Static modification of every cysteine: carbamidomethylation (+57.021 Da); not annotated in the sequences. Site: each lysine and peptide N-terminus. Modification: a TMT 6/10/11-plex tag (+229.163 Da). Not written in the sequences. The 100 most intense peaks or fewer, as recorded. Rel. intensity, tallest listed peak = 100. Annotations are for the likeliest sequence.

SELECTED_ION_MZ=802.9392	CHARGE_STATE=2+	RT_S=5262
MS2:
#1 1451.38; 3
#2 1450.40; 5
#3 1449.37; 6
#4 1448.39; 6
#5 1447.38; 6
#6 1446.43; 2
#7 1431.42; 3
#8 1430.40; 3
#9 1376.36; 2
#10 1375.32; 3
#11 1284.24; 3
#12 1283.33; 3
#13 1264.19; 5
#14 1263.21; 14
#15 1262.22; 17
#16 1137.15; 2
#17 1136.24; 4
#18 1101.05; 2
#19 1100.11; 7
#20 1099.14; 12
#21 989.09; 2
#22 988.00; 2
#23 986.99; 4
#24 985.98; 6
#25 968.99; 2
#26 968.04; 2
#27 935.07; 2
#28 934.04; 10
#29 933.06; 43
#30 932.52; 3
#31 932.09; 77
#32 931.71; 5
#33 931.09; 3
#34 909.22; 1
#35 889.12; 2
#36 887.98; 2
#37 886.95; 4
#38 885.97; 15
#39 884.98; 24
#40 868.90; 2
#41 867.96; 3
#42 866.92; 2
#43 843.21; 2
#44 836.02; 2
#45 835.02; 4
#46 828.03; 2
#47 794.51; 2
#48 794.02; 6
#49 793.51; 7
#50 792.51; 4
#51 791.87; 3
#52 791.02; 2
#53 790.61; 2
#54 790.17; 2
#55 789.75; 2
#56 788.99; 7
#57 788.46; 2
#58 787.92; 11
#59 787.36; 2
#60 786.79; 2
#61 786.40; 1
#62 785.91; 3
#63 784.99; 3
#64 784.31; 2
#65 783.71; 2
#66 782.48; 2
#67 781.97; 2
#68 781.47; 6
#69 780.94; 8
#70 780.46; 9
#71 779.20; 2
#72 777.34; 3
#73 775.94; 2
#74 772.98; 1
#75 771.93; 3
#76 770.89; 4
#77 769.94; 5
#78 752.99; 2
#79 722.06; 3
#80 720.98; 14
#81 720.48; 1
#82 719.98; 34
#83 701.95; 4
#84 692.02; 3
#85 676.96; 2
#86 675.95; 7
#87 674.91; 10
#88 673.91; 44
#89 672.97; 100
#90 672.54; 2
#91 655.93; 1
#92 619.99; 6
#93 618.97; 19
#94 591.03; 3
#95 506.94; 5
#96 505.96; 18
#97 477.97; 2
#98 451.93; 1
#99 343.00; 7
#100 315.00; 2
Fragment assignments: 315.00 -> a1, 343.00 -> b1, 477.97 -> a2, 505.96 -> b2, 506.94 -> b2 M+1, 591.03 -> a3, 618.97 -> b3, 619.99 -> b3 M+1, 672.97 -> y5, 673.91 -> y5 M+1, 692.02 -> a4, 701.95 -> b4-18, 719.98 -> b4, 769.94 -> y6-18, 787.92 -> y6, 867.96 -> y7-17, 868.90 -> y7-17 M+1, 884.98 -> y7, 885.97 -> y7 M+1, 932.09 -> b6, 968.04 -> y8-18, 985.98 -> y8, 986.99 -> y8 M+1, 1099.14 -> y9, 1100.11 -> y9 M+1, 1136.24 -> b8, 1137.15 -> b8 M+1, 1262.22 -> y10, 1263.21 -> y10 M+1, 1283.33 -> b9, 1284.24 -> b9 M+1, 1430.40 -> b10, 1431.42 -> b10 M+1
Possible sequences:
* LYLTPDGFFFR: very strong
Modified residues: only the fixed ones
Elemental formula: C77[13C]4H114N15[15N]O18
Error: +2.3 ppm
Bonds covered: 9 of 10
Order not shown by the fragments: G7-F8

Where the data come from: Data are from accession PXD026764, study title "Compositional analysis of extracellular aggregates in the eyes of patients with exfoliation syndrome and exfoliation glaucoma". Taxonomy: Homo sapiens. Experimental condition: material: lens capsule; fraction: 40% acetonitrile elution step. Enzymatic digestion was performed using trypsin. Peptides were fragmented with CID and the spectra were recorded on Orbitrap Fusion. Expect fragment mass errors of up to 0.5 m/z.